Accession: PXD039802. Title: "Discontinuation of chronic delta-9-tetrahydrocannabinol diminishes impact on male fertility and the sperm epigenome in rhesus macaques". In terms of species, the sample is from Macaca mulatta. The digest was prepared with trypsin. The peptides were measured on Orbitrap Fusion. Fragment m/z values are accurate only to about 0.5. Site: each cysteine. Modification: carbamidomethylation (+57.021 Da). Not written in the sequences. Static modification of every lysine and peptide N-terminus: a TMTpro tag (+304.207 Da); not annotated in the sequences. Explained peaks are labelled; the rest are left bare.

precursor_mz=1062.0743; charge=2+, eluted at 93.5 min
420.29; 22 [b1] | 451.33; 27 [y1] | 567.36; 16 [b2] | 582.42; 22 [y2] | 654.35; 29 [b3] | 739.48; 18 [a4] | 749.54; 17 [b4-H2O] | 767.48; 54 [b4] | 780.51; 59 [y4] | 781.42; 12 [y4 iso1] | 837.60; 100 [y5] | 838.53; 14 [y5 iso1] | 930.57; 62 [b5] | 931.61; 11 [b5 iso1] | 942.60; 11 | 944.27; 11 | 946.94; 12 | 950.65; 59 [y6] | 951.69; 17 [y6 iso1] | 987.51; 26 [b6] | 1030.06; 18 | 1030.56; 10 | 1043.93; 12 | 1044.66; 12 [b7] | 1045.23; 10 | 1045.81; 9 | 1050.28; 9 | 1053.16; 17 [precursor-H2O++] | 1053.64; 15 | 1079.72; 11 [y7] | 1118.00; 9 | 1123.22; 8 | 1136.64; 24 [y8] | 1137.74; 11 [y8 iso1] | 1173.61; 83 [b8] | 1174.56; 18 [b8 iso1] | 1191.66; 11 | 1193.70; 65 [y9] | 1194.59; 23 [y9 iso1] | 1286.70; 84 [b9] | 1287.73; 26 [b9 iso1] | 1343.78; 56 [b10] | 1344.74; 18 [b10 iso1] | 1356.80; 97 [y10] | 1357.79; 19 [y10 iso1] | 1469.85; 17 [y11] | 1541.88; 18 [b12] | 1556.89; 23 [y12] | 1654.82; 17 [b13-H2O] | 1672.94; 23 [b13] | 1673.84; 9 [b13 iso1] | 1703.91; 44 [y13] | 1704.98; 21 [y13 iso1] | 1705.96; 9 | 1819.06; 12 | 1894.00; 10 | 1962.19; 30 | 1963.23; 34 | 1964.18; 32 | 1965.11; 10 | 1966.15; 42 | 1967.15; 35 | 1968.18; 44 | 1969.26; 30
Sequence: DFSIYGGELGPTMK [secure]
Mods: only the fixed ones
Elemental formula: C84[13C]14H153N17[15N]4O28S
Calculated monoisotopic mass: 2122.1266 Da
Intensity explained: 75%
Bonds covered: 12 of 13